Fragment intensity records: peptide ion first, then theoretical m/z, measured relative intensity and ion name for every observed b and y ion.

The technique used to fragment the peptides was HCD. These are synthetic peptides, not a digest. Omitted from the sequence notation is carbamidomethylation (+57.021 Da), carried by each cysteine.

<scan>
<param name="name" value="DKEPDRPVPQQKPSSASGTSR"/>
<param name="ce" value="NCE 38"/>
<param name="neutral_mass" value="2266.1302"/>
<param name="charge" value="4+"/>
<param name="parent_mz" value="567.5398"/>
<mass_to_charge>175.119 244.129 373.172 420.220 425.207 507.252 561.636 578.289 632.329 665.321 665.839 752.353 849.406 937.474</mass_to_charge>
<height>10 10 18 6 18 18 5 14 17 20 9 21 100 7</height>
<annotation>"y(1)" "b(2)" "b(3)" "y(4)" "y(9) 2+" "y(5)" "y(16) 3+" "y(6)" "y(18) 3+" "y(7)" "y(13) 2+" "y(8)" "y(9)" "b(8)"</annotation>
</scan>

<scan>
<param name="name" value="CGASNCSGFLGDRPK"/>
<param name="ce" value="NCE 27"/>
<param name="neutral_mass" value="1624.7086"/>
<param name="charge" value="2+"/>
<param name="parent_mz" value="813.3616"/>
<mass_to_charge>244.166 289.096 400.267 572.315 669.317 685.399 704.836 733.346 889.489 976.521 1337.627</mass_to_charge>
<height>27 83 43 84 37 31 29 25 29 100 85</height>
<annotation>"y(2)" "b(3)" "y(3)" "y(5)" "y(12) 2+" "y(6)" "y(13) 2+" "y(14) 2+" "y(8)" "y(9)" "y(12)"</annotation>
</scan>

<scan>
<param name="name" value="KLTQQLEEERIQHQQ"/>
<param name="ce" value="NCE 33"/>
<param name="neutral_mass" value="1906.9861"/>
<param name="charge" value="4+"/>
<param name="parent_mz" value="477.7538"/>
<mass_to_charge>147.076 236.150 242.186 275.135 300.179 343.234 405.222 412.194 437.221 469.744 471.293 534.265 540.253 545.293 550.285 598.786 653.337 655.328 1099.563</mass_to_charge>
<height>100 9 17 15 6 16 8 22 4 26 24 49 5 3 48 88 5 35 5</height>
<annotation>"y(1)" "b(4) 2+" "b(2)" "y(2)" "b(5) 2+" "b(3)" "y(6) 2+" "y(3)" "y(10) 3+" "y(7) 2+" "b(4)" "y(8) 2+" "y(4)" "b(13) 3+" "b(9) 2+" "y(9) 2+" "y(5)" "y(10) 2+" "b(9)"</annotation>
</scan>

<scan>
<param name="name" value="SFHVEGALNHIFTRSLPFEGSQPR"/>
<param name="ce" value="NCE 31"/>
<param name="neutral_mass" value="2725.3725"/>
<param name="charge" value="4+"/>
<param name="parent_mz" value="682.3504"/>
<mass_to_charge>175.119 372.167 459.227 544.284 546.765 591.313 629.327 673.326 709.708 752.722 761.394 785.745 817.936 831.431 886.466 917.448 943.487 1128.580</mass_to_charge>
<height>11 29 7 18 20 7 9 25 16 31 100 34 59 30 35 26 21 18</height>
<annotation>"y(1)" "b(3)" "y(8) 2+" "y(5)" "b(10) 2+" "y(15) 3+" "y(16) 3+" "y(6)" "y(19) 3+" "y(20) 3+" "y(13) 2+" "y(21) 3+" "y(14) 2+" "y(22) 3+" "y(15) 2+" "y(8)" "y(16) 2+" "y(20) 2+"</annotation>
</scan>

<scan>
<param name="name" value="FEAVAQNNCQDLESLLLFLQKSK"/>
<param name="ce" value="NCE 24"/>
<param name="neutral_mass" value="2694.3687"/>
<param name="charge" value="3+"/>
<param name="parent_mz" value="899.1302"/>
<mass_to_charge>277.118 348.155 447.224 488.813 603.382 646.320 968.514 1025.536 1089.565 1125.083 1174.618 1210.136</mass_to_charge>
<height>37 47 13 8 8 7 18 33 36 100 10 14</height>
<annotation>"b(2)" "b(3)" "b(4)" "y(8) 2+" "y(5)" "b(6)" "y(16) 2+" "y(17) 2+" "y(18) 2+" "y(19) 2+" "y(20) 2+" "y(21) 2+"</annotation>
</scan>

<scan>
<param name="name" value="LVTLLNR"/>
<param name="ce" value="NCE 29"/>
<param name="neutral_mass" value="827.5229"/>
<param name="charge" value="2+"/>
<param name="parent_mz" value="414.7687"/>
<mass_to_charge>175.119 213.160 289.162 314.207 402.246 515.330 616.378 715.446</mass_to_charge>
<height>8 14 4 2 16 12 100 11</height>
<annotation>"y(1)" "b(2)" "y(2)" "b(3)" "y(3)" "y(4)" "y(5)" "y(6)"</annotation>
</scan>

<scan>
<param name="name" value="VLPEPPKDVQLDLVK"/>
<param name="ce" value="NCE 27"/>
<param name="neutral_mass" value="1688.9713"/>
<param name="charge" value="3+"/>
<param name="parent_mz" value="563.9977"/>
<mass_to_charge>147.113 213.160 246.181 358.221 359.265 407.755 439.255 474.292 488.279 529.316 577.843 587.376 626.369 666.364 690.890 715.435 739.417 795.959 814.503 929.530 1057.625 1154.678 1251.731 1331.721</mass_to_charge>
<height>2 10 1 1 2 1 1 1 1 1 2 1 100 1 3 1 49 1 1 1 1 1 3 1</height>
<annotation>"y(1)" "b(2)" "y(2)" "y(6) 2+" "y(3)" "y(7) 2+" "b(4)" "y(4)" "b(9) 2+" "y(9) 2+" "y(10) 2+" "y(5)" "y(11) 2+" "b(12) 2+" "y(12) 2+" "y(6)" "y(13) 2+" "y(14) 2+" "y(7)" "y(8)" "y(9)" "y(10)" "y(11)" "b(12)"</annotation>
</scan>

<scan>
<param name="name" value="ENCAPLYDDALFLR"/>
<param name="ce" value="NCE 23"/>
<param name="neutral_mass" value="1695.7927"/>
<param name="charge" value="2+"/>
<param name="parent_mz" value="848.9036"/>
<mass_to_charge>175.119 244.093 288.203 404.123 435.271 475.161 548.355 572.213 611.827 619.393 647.346 685.297 727.361 734.420 784.382 848.361 963.388 1012.510 1078.415 1125.594 1149.452 1222.647 1262.536 1293.684 1409.604 1453.714 1522.688</mass_to_charge>
<height>4 3 5 15 8 22 2 1 25 3 5 2 7 4 1 4 1 16 1 4 1 100 1 13 1 3 1</height>
<annotation>"y(1)" "b(2)" "y(2)" "b(3)" "y(3)" "b(4)" "y(4)" "b(5)" "y(10) 2+" "y(5)" "y(11) 2+" "b(6)" "y(12) 2+" "y(6)" "y(13) 2+" "b(7)" "b(8)" "y(8)" "b(9)" "y(9)" "b(10)" "y(10)" "b(11)" "y(11)" "b(12)" "y(12)" "b(13)"</annotation>
</scan>

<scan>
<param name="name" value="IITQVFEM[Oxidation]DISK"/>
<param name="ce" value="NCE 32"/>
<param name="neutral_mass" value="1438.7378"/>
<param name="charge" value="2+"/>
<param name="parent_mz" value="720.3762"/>
<mass_to_charge>147.113 227.175 234.145 328.223 347.229 443.205 456.282 462.256 492.739 555.350 556.768 607.292 609.291 738.334 831.461 885.402 984.471 1093.523 1112.529 1213.577 1326.661</mass_to_charge>
<height>9 95 33 17 14 4 12 15 1 9 1 3 24 31 1 100 68 1 12 50 4</height>
<annotation>"y(1)" "b(2)" "y(2)" "b(3)" "y(3)" "y(7) 2+" "b(4)" "y(4)" "y(8) 2+" "b(5)" "y(9) 2+" "y(10) 2+" "y(5)" "y(6)" "b(7)" "y(7)" "y(8)" "b(9)" "y(9)" "y(10)" "y(11)"</annotation>
</scan>

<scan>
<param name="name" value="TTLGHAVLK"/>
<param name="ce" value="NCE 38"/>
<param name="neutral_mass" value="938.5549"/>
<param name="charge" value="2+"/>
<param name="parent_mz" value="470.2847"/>
<mass_to_charge>147.113 203.103 255.637 260.197 284.184 291.156 312.695 359.265 369.237 373.208 419.761 430.302 510.267 567.361 581.304 624.383 680.373 737.467 838.515</mass_to_charge>
<height>92 71 2 47 20 4 24 32 20 2 8 56 18 30 33 100 13 51 8</height>
<annotation>"y(1)" "b(2)" "b(5) 2+" "y(2)" "y(5) 2+" "b(6) 2+" "y(6) 2+" "y(3)" "y(7) 2+" "b(4)" "y(8) 2+" "y(4)" "b(5)" "y(5)" "b(6)" "y(6)" "b(7)" "y(7)" "y(8)"</annotation>
</scan>

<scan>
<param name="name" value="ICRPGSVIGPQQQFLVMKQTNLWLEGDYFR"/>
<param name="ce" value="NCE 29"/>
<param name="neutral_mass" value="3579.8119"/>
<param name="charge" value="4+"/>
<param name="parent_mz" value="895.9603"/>
<mass_to_charge>175.119 274.122 430.223 485.251 519.282 543.256 647.340 657.299 711.370 770.398 784.904 786.342 835.420 841.446 883.482 899.426 940.503 950.475 994.521 1007.017 1080.551 1085.505 1144.580 1165.615 1192.122 1198.589 1312.632 1341.704 1541.738</mass_to_charge>
<height>31 10 23 24 13 12 21 62 10 38 26 92 14 19 86 100 49 14 13 20 39 62 27 23 24 13 16 11 13</height>
<annotation>"y(1)" "b(2)" "b(3)" "y(3)" "b(10) 2+" "y(8) 2+" "b(12) 2+" "y(5)" "b(13) 2+" "b(7)" "b(14) 2+" "y(6)" "y(13) 2+" "b(15) 2+" "b(8)" "y(7)" "b(9)" "y(15) 2+" "b(26) 3+" "y(16) 2+" "y(17) 2+" "y(8)" "y(18) 2+" "b(11)" "b(21) 2+" "y(9)" "y(10)" "b(23) 2+" "y(12)"</annotation>
</scan>